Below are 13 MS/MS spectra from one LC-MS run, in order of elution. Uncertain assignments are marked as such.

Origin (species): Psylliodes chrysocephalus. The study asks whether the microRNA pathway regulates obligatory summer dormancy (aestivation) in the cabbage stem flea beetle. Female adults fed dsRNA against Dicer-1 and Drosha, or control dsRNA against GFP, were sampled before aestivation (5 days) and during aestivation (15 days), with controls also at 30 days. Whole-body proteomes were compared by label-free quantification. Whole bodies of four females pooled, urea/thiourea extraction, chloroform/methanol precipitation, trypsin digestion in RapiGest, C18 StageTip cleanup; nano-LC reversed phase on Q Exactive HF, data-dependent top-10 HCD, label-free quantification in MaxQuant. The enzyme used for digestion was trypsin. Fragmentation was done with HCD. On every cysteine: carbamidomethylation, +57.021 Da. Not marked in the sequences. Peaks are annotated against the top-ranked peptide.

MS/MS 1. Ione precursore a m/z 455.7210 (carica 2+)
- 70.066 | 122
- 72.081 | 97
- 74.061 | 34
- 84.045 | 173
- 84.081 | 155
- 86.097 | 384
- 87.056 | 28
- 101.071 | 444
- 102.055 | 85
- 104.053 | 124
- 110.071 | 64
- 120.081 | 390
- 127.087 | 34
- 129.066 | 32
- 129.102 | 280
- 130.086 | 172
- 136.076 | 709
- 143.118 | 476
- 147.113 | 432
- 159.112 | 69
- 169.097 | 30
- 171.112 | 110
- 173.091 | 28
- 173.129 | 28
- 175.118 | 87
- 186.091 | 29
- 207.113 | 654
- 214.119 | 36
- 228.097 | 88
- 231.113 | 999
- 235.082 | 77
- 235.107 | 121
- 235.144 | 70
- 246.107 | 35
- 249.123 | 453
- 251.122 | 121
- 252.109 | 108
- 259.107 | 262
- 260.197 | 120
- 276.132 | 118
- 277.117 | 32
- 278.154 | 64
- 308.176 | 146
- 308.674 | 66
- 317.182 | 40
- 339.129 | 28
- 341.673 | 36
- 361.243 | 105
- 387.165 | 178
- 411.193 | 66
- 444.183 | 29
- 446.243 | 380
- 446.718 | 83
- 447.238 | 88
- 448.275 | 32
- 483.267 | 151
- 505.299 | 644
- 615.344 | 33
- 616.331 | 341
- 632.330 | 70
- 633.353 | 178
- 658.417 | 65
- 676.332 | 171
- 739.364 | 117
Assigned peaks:
147.113,y1+ +K
278.154,y2+ +M
446.243,y4+ +PA
676.332,y6+ +TE
235.107,b2+ +AY
129.102,y1-H2O+
130.086,y1-NH3+
411.193,y7-H2O++
207.113,a2+
446.718,precursor-H2O++
70.066,imm P
74.061,imm T
84.045,imm E-H2O
84.081,imm K-NH3
102.055,imm E
104.053,imm M
136.076,imm Y
What it could be:
1. AYTEPAMK (45%)
Precursor neutral mass: 909.427 Da

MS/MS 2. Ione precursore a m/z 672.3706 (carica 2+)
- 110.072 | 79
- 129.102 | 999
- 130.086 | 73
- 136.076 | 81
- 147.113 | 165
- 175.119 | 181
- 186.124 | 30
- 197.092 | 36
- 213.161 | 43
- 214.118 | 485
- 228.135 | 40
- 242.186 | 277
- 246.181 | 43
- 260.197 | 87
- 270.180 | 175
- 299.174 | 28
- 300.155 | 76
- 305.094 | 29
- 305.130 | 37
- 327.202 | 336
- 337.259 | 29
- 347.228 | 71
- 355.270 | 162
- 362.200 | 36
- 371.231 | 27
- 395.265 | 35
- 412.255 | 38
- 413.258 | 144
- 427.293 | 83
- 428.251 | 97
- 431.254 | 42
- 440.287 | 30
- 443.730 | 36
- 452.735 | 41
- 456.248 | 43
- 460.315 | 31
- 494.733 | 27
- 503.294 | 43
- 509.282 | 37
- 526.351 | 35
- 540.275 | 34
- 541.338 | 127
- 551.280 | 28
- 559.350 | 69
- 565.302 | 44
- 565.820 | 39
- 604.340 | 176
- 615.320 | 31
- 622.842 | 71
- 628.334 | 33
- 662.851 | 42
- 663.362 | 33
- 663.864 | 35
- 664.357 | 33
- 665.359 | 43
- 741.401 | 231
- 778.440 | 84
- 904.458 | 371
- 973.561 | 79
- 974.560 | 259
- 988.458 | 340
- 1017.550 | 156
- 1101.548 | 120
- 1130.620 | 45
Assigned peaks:
175.119,y1+ +R
503.294,y5+
604.340,y6+ +T
741.401,y7+ +H
904.458,y8+ +Y
452.735,y8++
1017.550,y9+ +I
509.282,y9++
565.820,y10++ +I
622.842,y11++ +N
214.118,b2+ +VN
327.202,b3+ +I
440.287,b4+ +I
443.730,y8-H2O++
197.092,b2-NH3+
186.124,a2+
663.864,precursor-NH3++
110.072,imm H
136.076,imm Y
What it could be:
1. VNIIYHTAASVR (90%)
Monoisotopic mass: 1342.7357 Da
Mass error: -6.8 ppm
Organism: Psylliodes chrysocephalus
Precursor neutral mass: 1342.727 Da

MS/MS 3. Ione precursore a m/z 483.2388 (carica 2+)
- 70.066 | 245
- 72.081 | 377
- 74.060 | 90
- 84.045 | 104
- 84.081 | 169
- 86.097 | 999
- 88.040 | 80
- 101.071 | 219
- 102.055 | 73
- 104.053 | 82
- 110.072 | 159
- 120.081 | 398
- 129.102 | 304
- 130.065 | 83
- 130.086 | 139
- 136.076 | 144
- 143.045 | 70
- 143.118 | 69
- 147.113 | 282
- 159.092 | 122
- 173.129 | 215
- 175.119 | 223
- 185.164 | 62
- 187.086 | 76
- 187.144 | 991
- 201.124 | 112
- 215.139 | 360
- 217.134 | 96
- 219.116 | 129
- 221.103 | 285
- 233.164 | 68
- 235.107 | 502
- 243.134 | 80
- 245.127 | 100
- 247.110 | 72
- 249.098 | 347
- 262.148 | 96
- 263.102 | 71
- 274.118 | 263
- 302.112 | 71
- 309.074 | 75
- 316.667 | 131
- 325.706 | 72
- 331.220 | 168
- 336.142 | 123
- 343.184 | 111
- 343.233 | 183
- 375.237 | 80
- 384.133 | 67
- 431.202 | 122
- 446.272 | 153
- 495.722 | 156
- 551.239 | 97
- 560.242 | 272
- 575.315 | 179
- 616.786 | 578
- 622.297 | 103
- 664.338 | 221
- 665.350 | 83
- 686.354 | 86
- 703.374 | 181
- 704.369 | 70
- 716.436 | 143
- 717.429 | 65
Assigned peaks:
175.119,y1+ +R
262.148,y2+ +S
375.237,y3+ +L
446.272,y4+ +A
575.315,y5+ +E
703.374,y6+ +Q
263.102,b2+ +DF
245.127,y2-NH3+
343.184,y6-H2O++
88.040,a1+
235.107,a2+
84.045,imm E-H2O
86.097,imm L/I
101.071,imm Q
102.055,imm E
120.081,imm F
What it could be:
1. DFQEALSR (95%)
Monoisotopic mass: 964.4614 Da
Mass error: +1.7 ppm
Organism: Psylliodes chrysocephalus
Precursor neutral mass: 964.463 Da

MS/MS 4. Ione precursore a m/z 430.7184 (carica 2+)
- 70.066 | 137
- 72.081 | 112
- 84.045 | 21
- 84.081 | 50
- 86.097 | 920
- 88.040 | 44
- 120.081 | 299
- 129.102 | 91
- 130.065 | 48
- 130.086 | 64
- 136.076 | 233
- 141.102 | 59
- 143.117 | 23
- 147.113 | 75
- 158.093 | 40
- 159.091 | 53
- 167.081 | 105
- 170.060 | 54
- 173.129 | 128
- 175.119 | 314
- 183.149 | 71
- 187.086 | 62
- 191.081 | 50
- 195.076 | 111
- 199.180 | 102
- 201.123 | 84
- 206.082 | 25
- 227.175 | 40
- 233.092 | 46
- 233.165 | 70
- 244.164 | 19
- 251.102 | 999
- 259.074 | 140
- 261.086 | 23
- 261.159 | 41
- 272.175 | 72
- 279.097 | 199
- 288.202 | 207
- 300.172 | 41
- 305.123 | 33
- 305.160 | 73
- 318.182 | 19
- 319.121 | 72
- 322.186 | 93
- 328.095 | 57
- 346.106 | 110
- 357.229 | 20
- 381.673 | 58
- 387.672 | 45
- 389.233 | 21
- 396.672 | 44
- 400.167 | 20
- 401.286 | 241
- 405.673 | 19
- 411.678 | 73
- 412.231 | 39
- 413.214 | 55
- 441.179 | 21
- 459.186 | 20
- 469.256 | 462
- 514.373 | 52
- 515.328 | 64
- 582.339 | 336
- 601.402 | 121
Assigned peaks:
175.119,y1+ +R
288.202,y2+ +L
401.286,y3+ +L
515.328,y4+ +N
259.074,b2+ +[Gln->pyro-Glu]-QM[Oxidation]
346.106,b3+ +S
158.093,y1-NH3+
195.076,b2-CH4SO+
328.095,b3-H2O+
84.045,a1+
86.097,imm L/I
What it could be:
1. [Gln->pyro-Glu]-QM[Oxidation]SNLLR (75%)
Precursor neutral mass: 859.422 Da

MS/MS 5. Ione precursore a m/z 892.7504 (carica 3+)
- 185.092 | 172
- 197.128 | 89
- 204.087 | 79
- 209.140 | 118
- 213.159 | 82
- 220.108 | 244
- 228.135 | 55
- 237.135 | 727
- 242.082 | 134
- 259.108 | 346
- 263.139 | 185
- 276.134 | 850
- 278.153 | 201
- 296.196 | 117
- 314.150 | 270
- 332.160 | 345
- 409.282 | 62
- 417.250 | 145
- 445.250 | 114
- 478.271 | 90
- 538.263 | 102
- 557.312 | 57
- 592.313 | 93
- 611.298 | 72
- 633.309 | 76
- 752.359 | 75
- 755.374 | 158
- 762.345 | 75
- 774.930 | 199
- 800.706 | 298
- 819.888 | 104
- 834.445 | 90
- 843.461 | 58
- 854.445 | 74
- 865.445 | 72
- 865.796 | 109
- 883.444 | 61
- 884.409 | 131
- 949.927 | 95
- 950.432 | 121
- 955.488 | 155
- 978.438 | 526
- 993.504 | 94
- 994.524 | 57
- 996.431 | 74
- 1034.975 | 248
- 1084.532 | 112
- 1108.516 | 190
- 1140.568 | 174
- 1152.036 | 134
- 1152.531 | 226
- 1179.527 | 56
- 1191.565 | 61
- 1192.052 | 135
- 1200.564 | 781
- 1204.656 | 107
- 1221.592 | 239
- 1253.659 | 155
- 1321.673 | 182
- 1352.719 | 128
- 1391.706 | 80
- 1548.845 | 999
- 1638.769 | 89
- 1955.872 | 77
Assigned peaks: nothing assigned
What it could be: unknown
Precursor neutral mass: 2675.229 Da

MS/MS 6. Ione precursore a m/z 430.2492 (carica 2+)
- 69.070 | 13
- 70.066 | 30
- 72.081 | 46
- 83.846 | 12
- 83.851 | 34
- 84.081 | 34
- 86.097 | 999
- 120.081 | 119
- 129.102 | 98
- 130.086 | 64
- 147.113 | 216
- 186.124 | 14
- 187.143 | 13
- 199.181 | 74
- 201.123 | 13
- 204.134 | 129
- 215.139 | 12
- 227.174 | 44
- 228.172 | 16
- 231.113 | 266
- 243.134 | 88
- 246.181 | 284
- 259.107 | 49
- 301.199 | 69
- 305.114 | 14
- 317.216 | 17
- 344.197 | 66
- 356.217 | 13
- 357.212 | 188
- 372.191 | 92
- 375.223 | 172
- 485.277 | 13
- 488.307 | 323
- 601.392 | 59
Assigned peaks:
147.113,y1+ +K
246.181,y2+ +V
375.223,y3+ +E
488.307,y4+ +L
601.392,y5+ +I
301.199,y5++
259.107,b2+ +[Gln->pyro-Glu]-QF
372.191,b3+ +I
485.277,b4+ +L
129.102,y1-H2O+
130.086,y1-NH3+
228.172,y2-H2O+
357.212,y3-H2O+
231.113,a2+
344.197,a3+
199.181,int IL-CO
215.139,int LE-CO
227.174,int IL
243.134,int LE
356.217,int ILE
72.081,imm V
84.081,imm K-NH3
86.097,imm L/I
120.081,imm F
What it could be:
1. [Gln->pyro-Glu]-QFILEVK (85%)
Monoisotopic mass: 858.4851 Da
Mass error: -1.5 ppm
Organism: Psylliodes chrysocephalus
Precursor neutral mass: 858.484 Da

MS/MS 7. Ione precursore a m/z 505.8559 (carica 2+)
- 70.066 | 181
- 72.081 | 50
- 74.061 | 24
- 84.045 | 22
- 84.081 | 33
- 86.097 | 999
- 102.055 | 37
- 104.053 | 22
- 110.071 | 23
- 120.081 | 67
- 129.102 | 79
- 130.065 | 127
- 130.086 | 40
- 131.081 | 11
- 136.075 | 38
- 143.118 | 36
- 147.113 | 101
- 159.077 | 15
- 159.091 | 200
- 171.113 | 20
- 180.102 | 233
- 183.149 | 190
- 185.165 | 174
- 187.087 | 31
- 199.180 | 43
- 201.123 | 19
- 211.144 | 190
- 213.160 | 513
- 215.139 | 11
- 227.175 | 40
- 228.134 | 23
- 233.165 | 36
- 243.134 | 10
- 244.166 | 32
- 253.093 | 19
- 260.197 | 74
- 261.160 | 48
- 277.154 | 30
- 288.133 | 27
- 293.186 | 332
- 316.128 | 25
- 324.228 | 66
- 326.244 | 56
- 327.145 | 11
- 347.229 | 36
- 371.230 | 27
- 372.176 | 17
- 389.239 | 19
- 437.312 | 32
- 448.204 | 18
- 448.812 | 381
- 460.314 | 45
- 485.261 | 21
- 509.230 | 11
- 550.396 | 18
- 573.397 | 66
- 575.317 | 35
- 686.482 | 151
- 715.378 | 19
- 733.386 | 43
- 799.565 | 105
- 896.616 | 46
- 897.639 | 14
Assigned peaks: nothing assigned
What it could be: no confident match
Precursor neutral mass: 1009.697 Da

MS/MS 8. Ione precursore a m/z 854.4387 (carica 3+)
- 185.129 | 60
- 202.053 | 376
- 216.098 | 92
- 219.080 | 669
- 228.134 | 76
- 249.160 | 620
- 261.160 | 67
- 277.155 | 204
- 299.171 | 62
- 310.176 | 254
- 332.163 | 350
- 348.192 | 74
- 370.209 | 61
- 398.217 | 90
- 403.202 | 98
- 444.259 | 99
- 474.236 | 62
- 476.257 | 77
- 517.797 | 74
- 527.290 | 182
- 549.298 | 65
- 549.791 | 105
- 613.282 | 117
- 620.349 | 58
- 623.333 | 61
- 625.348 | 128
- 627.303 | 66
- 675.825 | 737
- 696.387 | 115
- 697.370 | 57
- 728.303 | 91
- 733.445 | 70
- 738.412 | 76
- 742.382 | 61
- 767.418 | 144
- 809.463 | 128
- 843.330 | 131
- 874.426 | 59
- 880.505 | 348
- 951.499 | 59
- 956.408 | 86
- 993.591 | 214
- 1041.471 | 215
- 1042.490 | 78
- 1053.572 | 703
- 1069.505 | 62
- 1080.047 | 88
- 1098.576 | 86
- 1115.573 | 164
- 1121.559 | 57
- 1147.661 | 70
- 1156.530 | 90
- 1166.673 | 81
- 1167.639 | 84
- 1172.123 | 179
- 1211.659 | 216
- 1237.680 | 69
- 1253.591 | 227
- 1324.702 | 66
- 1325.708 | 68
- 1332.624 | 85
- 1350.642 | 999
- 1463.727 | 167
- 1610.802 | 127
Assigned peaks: nothing assigned
What it could be: no peptide assigned
Precursor neutral mass: 2560.294 Da

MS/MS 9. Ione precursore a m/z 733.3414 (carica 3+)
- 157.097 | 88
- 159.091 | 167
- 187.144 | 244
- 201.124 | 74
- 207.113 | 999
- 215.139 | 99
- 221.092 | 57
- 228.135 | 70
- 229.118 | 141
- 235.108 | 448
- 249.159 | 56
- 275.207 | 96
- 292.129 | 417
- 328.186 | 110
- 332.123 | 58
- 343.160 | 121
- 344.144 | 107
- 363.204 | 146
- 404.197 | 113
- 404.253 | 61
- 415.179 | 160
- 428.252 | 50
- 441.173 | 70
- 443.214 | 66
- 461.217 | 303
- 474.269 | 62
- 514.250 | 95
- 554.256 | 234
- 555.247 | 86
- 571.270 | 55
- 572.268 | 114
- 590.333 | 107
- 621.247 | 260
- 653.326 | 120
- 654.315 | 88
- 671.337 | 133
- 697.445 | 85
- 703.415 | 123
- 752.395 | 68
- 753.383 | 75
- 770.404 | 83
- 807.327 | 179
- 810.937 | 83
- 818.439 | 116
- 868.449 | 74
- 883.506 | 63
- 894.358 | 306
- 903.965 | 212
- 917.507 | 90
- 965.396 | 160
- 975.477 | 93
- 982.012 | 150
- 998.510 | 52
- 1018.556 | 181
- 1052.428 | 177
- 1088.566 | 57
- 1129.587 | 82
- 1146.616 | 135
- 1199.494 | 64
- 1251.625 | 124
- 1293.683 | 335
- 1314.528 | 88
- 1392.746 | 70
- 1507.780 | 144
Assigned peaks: nothing assigned
What it could be: no peptide assigned
Precursor neutral mass: 2197.002 Da

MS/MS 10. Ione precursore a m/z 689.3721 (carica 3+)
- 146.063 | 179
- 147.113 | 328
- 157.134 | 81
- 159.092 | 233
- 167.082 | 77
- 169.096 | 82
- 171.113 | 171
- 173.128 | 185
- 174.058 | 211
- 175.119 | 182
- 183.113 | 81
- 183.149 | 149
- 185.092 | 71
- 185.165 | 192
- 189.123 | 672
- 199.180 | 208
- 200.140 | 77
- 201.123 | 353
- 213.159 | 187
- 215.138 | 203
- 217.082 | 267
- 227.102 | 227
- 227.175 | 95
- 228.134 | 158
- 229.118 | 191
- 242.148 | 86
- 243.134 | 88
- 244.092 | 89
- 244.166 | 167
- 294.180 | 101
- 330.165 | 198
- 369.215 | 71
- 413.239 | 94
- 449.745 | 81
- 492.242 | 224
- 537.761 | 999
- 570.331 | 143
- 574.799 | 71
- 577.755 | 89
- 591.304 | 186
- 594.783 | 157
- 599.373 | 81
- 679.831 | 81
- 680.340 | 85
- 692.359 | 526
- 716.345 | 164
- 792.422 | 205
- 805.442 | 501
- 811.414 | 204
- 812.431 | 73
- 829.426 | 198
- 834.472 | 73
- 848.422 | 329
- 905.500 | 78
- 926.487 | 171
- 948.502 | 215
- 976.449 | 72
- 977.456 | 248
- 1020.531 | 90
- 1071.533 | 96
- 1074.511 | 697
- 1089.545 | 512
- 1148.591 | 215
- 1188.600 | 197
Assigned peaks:
175.119,y1+ +R
492.242,y4+ +TSE
591.304,y5+ +V
692.359,y6+ +T
805.442,y7+ +L
243.134,b2+ +IE
792.422,b7+
905.500,b8+ +L
1020.531,b9+ +D
1148.591,b10+ +Q
574.799,b10++
215.138,a2+
413.239,int DAIL
What it could be:
1. IELHDAILDQLLTVTSER (90%)
Monoisotopic mass: 2065.1055 Da
Mass error: -5.3 ppm
Organism: Psylliodes chrysocephalus
Precursor neutral mass: 2065.094 Da

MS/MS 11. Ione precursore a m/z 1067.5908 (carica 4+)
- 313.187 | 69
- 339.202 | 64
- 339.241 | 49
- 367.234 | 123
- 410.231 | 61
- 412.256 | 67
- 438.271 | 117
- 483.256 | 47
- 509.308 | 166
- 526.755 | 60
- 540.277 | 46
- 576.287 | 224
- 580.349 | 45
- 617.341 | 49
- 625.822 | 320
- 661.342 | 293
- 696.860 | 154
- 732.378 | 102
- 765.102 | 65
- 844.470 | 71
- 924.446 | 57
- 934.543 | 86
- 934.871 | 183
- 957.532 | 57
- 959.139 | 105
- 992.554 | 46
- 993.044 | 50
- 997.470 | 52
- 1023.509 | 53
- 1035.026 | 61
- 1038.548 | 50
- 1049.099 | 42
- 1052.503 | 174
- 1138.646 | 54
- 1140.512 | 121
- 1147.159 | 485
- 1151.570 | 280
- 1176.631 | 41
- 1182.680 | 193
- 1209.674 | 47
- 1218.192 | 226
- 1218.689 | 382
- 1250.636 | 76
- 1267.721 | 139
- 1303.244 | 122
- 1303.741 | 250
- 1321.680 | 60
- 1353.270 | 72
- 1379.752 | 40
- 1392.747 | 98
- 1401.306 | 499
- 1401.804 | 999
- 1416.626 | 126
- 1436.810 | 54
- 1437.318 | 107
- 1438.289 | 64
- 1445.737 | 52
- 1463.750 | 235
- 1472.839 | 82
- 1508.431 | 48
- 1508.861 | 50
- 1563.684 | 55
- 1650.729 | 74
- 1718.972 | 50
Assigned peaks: nothing assigned
What it could be: no confident match
Precursor neutral mass: 4266.334 Da

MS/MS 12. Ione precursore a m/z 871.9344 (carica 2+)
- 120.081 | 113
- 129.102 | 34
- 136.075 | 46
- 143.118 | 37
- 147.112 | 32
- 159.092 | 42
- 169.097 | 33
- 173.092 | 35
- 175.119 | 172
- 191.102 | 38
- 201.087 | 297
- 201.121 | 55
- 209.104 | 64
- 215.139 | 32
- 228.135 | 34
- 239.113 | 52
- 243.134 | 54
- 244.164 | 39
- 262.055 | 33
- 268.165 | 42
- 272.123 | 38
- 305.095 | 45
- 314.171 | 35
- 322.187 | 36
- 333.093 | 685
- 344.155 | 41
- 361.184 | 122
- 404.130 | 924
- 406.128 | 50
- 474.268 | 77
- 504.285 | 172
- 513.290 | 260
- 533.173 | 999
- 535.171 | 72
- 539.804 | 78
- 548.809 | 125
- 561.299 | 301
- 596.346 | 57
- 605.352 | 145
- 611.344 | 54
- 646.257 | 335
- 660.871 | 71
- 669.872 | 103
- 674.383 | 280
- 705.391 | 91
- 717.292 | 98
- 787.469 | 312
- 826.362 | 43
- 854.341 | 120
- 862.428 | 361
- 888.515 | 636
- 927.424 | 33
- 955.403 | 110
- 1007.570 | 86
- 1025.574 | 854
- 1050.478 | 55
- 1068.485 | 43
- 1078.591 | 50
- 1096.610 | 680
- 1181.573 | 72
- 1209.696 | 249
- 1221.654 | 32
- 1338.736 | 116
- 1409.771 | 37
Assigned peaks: nothing assigned
What it could be: no reliable match
Precursor neutral mass: 1741.854 Da

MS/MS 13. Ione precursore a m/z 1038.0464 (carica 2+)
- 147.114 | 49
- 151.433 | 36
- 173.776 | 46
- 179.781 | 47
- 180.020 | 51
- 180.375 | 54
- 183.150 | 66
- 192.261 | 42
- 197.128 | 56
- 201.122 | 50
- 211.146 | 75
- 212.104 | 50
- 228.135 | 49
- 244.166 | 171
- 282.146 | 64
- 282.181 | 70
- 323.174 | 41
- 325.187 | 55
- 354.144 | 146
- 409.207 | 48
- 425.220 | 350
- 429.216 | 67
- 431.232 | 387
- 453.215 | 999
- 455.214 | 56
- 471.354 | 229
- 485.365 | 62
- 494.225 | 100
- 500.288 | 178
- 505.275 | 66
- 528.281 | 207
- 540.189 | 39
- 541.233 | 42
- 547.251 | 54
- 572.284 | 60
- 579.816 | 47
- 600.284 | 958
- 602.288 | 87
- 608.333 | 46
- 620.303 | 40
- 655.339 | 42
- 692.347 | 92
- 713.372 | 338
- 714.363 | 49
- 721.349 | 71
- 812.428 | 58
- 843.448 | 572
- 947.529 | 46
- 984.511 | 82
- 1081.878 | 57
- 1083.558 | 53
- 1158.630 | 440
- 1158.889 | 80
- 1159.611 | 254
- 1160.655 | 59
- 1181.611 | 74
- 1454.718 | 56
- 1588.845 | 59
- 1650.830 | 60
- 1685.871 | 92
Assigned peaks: nothing assigned
What it could be: no peptide assigned
Precursor neutral mass: 2074.078 Da